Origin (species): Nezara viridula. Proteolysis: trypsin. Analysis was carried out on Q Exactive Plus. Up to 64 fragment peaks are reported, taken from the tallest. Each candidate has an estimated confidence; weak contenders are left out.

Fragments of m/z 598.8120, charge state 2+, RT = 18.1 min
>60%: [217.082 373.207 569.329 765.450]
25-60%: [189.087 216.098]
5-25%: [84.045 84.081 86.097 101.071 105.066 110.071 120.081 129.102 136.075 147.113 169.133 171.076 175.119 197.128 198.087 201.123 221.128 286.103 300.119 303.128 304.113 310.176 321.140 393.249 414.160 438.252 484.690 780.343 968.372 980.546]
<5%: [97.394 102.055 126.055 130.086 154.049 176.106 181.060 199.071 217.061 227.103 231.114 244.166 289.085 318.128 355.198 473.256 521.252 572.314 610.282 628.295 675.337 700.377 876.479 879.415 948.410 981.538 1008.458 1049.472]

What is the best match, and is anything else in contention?
SESQPVPVPEK, 99%

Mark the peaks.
{"84.045": "E-H2O immonium", "84.081": "K-NH3 immonium", "101.071": "Q immonium", "102.055": "E immonium", "129.102": "y1-H2O+", "130.086": "y1-NH3+", "147.113": "y1+", "169.133": "internal PV-CO", "189.087": "a2+", "197.128": "internal PV", "198.087": "internal SQ-H2O", "199.071": "b2-H2O+", "216.098": "internal SQ", "217.082": "b2+", "227.103": "internal PE", "286.103": "b3-H2O+", "304.113": "b3+", "355.198": "y3-H2O+", "373.207": "y3+", "393.249": "internal PVPV", "414.160": "b4-H2O+", "438.252": "y8-H2O++", "569.329": "y5+", "610.282": "b6-H2O+", "628.295": "b6+", "765.450": "y7+", "876.479": "y8-NH3+", "980.546": "y9+"}

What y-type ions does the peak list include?
y1, y3, y5, y7 and y9.

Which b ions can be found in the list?
b2, b3 and b6.

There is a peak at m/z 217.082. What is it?
m/z 217.082: b2+, the first 2 residues (SE), charge 1+.